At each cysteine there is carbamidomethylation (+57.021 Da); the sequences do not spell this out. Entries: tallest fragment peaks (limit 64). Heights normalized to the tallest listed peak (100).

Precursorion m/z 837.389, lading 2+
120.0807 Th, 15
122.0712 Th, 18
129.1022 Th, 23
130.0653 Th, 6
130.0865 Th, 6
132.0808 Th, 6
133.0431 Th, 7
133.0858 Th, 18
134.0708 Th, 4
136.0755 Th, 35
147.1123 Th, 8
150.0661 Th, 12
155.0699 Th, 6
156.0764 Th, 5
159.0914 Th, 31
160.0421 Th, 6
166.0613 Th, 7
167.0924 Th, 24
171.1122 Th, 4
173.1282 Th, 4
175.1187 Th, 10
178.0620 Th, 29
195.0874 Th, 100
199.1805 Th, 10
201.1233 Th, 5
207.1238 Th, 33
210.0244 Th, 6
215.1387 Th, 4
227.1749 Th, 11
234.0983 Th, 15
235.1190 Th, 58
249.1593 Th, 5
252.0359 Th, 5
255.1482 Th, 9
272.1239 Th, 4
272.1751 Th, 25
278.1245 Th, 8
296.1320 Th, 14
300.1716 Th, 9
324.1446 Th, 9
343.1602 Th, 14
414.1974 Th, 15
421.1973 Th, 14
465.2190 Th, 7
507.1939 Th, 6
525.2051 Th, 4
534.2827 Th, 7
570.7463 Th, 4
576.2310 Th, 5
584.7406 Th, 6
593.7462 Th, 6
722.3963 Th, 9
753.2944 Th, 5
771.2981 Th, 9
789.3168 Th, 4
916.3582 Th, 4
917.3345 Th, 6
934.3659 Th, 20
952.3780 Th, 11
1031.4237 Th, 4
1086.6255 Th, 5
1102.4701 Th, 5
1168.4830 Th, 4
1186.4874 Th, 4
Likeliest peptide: GHTNDYTYPHWIGL, probability 0.90
Modifications: none
Calculated mass: 1672.7634 Da
Share of listed intensity explained: 41%
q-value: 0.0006
Observed mass: 1672.763 Da
Interpreted peaks:
y_6: 722.3963
b_2 +GH: 195.0874
b_3 +T: 296.1320
b_5 +ND: 525.2051
b_7 +YT: 789.3168
b_8 +Y: 952.3780
b_10 +PH: 1186.4874
b_10++: 593.7462
y_2-H2O: 171.1122
b_3-H2O: 278.1245
b_5-H2O: 507.1939
b_7-H2O: 771.2981
b_8-H2O: 934.3659
b_9-H2O: 1031.4237
b_10-H2O: 1168.4830
b_10-H2O++: 584.7406
a_2: 167.0924
int. PHW: 421.1973
int. PHWI: 534.2827
imm. Y: 136.0755
imm. W: 159.0914

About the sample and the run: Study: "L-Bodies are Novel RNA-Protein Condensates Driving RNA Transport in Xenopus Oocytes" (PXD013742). In terms of species, the sample is from Xenopus laevis. Formaldehyde cross-linked oocyte lysate, Sephacryl S400 size-exclusion, immunoprecipitation of void fractions, tryptic digestion, C18 Sep-Pak desalting; 90 min reversed-phase C18 gradient on Agilent 1200 HPLC with Q Exactive Plus. The sample: material: oocyte lysate, cross-linked, size-exclusion void-volume fractions; time: stage II oocyte. Enzymatic digestion was performed using trypsin.